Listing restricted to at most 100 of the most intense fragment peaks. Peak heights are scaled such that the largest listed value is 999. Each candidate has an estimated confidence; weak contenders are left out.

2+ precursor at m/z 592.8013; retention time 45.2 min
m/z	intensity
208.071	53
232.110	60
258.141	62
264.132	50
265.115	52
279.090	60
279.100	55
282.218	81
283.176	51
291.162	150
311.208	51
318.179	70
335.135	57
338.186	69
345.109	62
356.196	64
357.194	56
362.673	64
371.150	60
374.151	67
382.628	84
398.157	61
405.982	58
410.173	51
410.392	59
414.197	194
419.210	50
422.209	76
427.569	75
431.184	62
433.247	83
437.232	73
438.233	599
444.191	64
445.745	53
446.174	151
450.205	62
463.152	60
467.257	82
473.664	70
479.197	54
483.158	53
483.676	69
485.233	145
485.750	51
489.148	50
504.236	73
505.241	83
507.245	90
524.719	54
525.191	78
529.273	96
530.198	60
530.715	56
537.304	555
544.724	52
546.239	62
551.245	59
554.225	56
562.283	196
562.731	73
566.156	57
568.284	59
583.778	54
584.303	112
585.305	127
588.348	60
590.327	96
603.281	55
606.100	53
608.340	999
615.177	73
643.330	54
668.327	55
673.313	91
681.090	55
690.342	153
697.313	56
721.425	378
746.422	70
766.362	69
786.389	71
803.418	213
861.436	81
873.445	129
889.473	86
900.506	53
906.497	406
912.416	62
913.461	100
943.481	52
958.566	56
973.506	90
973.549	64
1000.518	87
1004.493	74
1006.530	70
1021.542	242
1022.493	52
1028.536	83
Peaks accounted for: y3 +GSK 291.162; y4 +F 438.233; y5 +V 537.304; y6 +A 608.340; y7 +I 721.425; y9 +GQ 906.497; y10 +D 1021.542; b2 +YD 279.100; y6-H2O 590.327; y9-NH3 889.473; y10-NH3 1004.493; b4-H2O 446.174; int. AVF 318.179; int. DGQI 414.197
Plausible peptides:
* YDGQIAVFGSK (0.99)
Molecular formula: C54H81N13O17
Calculated monoisotopic mass: 1183.5873 Da
Error: +0.6 ppm
Intensity explained: 40%
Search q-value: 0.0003
Order not shown by the fragments: G3-Q4, G9-K11

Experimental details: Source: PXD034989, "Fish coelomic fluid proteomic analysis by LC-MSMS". Digested with trypsin. Instrument used: timsTOF Pro.